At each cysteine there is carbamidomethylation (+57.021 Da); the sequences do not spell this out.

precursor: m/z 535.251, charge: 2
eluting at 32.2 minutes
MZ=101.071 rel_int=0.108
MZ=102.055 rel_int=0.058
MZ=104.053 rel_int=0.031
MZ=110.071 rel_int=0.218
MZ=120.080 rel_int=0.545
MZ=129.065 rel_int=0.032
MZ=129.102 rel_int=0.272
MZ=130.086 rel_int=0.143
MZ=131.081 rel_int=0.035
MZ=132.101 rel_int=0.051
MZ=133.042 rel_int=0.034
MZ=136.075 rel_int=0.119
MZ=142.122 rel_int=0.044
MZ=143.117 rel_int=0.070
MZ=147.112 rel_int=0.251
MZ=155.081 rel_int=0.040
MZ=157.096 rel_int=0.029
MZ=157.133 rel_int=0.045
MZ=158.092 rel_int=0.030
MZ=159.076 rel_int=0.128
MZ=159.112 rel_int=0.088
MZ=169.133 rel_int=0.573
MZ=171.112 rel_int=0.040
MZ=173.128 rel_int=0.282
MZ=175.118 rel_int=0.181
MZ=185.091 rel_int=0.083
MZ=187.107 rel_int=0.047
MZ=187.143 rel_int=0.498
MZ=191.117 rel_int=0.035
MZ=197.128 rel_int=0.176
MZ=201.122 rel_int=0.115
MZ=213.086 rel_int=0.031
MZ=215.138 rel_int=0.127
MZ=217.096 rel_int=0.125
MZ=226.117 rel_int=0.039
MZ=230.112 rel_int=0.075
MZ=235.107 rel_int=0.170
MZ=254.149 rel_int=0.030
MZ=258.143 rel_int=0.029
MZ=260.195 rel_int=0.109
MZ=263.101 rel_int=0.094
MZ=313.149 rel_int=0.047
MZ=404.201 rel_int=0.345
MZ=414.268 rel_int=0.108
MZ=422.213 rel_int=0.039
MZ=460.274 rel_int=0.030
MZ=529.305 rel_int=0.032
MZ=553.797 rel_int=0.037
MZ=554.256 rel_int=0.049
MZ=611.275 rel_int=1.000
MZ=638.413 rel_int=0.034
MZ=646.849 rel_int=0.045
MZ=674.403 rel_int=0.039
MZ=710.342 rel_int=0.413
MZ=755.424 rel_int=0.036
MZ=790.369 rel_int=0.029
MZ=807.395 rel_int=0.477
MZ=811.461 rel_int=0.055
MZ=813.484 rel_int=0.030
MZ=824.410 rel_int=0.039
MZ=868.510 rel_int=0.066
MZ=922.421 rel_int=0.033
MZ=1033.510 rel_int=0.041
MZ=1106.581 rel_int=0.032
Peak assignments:
175.118	y1 +R
554.256	y4 +SYE
611.275	y5 +G
710.342	y6 +V
807.395	y7 +P
404.201	y7++
922.421	y8 +D
263.101	b2 +FD
158.092	y1-NH3
790.369	y7-NH3
235.107	a2
129.102	int(VG-CO)
157.096	int(VG)
169.133	int(PV-CO)
185.091	int(DP-CO)
197.128	int(PV)
213.086	int(DP)
254.149	int(PVG)
102.055	immonium E
120.080	immonium F
136.075	immonium Y
Proposed peptide: FDPVGSYER
Confidence in the match: very strong, 99%
Mods: none
Calculated monoisotopic mass: 1068.4876 Da
Intensity explained: 57%
Bond coverage: 6 of 8
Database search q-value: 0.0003
Protein match: Proteasome subunit beta (LOC116289169, A0A6P8H9Q8)
Position in protein: 140-148
Neutral mass: 1068.487 Da
Specificity: one end was not made by the enzyme
Order taken from the database: S6-E8

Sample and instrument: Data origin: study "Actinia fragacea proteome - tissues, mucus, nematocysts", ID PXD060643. The sample is from Actinia fragacea. Recorded for this sample: extract: SDT buffer protein extract, trypsin digest. The digestion used trypsin. Measured on Q Exactive HF (HCD).